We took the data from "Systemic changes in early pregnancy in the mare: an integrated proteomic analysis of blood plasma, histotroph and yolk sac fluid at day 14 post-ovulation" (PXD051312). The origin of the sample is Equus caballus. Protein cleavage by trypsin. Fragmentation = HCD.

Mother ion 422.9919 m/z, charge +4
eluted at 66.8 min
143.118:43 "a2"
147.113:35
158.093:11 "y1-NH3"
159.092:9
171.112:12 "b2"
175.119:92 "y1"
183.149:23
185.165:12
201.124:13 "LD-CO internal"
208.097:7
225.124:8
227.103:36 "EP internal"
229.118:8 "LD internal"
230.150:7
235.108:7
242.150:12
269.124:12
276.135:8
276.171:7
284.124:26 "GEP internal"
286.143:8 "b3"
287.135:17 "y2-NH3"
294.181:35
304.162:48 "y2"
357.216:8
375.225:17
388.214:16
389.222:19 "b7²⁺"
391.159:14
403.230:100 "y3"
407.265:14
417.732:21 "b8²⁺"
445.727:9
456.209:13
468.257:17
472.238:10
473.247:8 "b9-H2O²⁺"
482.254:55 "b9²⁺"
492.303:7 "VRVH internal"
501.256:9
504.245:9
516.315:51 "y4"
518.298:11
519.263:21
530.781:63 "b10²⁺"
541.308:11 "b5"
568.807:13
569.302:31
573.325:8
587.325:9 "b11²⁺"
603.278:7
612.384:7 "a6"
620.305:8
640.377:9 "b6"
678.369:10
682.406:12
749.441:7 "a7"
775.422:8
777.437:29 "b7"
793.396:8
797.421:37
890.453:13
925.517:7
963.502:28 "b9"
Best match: GLDVRVHGEPLLVER - firm, 99%
Formula: C74H125N23O22; Calculated monoisotopic mass: 1687.9370 Da; Precursor error: +0.9 ppm; Matched intensity: 59%; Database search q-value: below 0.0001; Protein: Tumor-associated calcium signal transducer 2 (TACSTD2, A0A9L0RQH5); Residues: 241-255; Protein's organism: Equus caballus